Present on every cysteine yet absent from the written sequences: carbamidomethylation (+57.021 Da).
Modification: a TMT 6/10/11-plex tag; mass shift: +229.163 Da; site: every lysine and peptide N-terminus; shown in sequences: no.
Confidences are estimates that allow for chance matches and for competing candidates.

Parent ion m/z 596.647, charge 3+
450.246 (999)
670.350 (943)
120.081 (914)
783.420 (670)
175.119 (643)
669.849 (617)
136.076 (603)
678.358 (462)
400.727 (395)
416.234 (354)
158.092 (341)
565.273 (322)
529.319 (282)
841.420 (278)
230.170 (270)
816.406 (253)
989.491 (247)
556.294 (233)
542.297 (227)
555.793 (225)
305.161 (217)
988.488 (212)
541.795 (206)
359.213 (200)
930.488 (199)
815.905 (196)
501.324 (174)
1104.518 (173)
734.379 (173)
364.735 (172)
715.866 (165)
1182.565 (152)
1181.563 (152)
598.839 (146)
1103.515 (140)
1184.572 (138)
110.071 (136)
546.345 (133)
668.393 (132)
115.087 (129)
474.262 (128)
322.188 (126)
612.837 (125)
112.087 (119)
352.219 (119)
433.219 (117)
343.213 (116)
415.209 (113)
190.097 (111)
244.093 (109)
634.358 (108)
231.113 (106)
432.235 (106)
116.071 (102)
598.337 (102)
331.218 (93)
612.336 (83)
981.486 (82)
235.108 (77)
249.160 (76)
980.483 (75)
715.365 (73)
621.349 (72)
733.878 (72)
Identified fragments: y1 +R at 175.119, y2 +F at 322.188, y3 +Q at 450.246, y4 +D at 565.273, y5 +L at 678.358, y6 +Y at 841.420, y7 +F at 988.488, y8 +D at 1103.515, y11++ +GLR at 715.365, b1 +E at 359.213, b2 +G at 416.234, b3 +L at 529.319, b4++ +R at 343.213, b5++ +D at 400.727, b6++ +F at 474.262, b7++ +Y at 555.793, b8++ +L at 612.336, b9++ +D at 669.849, b10++ +Q at 733.878, y1-NH3 at 158.092, y2-NH3 at 305.161, y3-H2O at 432.235, y3-NH3 at 433.219, b4-NH3 at 668.393, b5-NH3 at 783.420, b6-NH3 at 930.488, a1 at 331.218, a3 at 501.324, internal DQ at 244.093, imm(R-NH3) at 112.087, imm(F) at 120.081, imm(Y) at 136.076, tag ion at 230.170, b7++ isotope at 556.294, b8++ isotope at 612.837, b9++ isotope at 670.350, y7 isotope at 989.491, y8 isotope at 1104.518
ID: EGLRDFYLDQFR, high, 99%
Mods: only the fixed ones
Chemical formula: C79[13C]4H123N20[15N]O23
Calculated monoisotopic mass: 1786.9205 Da
Explained intensity: 77%
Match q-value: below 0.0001
Protein's organism: Mus musculus
Precursor neutral mass: 1786.919 Da

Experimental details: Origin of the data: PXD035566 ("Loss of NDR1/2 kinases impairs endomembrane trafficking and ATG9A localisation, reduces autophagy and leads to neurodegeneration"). Source organism: Mus musculus. Sample conditions: strain: C57BL/6J background; material: hippocampus; time: postnatal day 20; extract: total proteome (phospho-enrichment flow-through), high-pH reversed-phase fraction; tmt mix: 5 control and 5 Ndr1/2 double knockout hippocampi; fraction: high-pH fraction 4. Enzyme used for proteolysis: trypsin. Spectra were recorded on Orbitrap Eclipse using HCD fragmentation.